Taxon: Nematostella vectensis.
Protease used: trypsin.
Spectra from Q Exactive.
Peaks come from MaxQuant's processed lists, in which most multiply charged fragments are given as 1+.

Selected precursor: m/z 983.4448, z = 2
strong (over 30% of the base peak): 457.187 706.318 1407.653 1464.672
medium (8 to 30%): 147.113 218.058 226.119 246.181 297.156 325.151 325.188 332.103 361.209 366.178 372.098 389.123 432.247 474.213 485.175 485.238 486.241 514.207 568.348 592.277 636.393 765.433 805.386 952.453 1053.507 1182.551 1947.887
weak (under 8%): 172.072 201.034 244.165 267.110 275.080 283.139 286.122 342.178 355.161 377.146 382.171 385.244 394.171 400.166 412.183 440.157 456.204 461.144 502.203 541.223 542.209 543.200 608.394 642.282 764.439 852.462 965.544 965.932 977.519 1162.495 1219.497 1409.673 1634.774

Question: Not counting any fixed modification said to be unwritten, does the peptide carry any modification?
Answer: Yes, it is modified: carbamidomethylation on C1 and carbamidomethylation on C14.

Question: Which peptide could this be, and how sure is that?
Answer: C(+57.02)GNGLGPQETFVNC(+57.02)ADVK
Confidence: 99%
Next best: none close

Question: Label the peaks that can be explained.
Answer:
147.113	y1
246.181	y2
361.209	y3
432.247	y4
592.277	y5
706.318	y6
805.386	y7
952.453	y8
1053.507	y9
1182.551	y10
1407.653	y12
1464.672	y13
1634.774	y15
218.058	b2
332.103	b3
389.123	b4
502.203	b5
372.098	b4-NH3
485.175	b5-NH3
541.223	b6-H2O
542.209	b6-NH3
474.213	a5
172.072	int. GN
226.119	int. PQ
275.080	int. NC(+57.02)
283.139	int. GPQ
325.188	int. GLGP
342.178	int. GNGL
355.161	int. PQE
412.183	int. GPQE
461.144	int. NC(+57.02)AD